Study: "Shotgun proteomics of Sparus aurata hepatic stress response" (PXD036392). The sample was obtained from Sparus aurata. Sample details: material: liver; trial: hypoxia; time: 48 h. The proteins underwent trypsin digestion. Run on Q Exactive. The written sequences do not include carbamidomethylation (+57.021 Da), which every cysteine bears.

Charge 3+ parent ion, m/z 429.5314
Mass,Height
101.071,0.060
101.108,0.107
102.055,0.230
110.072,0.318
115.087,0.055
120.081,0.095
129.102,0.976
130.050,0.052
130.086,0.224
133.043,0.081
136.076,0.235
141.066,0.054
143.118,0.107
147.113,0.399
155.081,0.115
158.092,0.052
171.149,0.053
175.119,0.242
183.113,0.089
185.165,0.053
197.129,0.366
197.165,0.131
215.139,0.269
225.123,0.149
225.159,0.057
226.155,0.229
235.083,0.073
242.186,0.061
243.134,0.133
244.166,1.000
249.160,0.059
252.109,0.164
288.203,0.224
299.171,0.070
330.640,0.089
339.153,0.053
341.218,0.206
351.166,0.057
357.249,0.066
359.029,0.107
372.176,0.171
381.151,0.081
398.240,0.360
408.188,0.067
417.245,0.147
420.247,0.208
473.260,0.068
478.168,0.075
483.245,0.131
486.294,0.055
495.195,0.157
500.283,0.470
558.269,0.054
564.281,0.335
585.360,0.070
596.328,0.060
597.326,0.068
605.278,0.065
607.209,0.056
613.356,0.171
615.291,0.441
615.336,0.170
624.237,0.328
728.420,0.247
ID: NHENEVM[Oxidation]ELR, 0.99
Molecular formula: C51H83N17O20S
Calculated mass: 1285.5721 Da
Error: +0.2 ppm
Matched intensity: 26%
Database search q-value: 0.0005
Neutral mass: 1285.572 Da
Ion assignments: 102.055 [immonium E], 110.072 [immonium H], 158.092 [y1-NH3], 175.119 [y1], 235.083 [b2-NH3], 252.109 [b2], 288.203 [y2], 381.151 [b3], 417.245 [y3], 478.168 [b4-NH3], 495.195 [b4], 500.283 [y4-CH4SO], 564.281 [y4], 607.209 [b5-NH3], 624.237 [b5]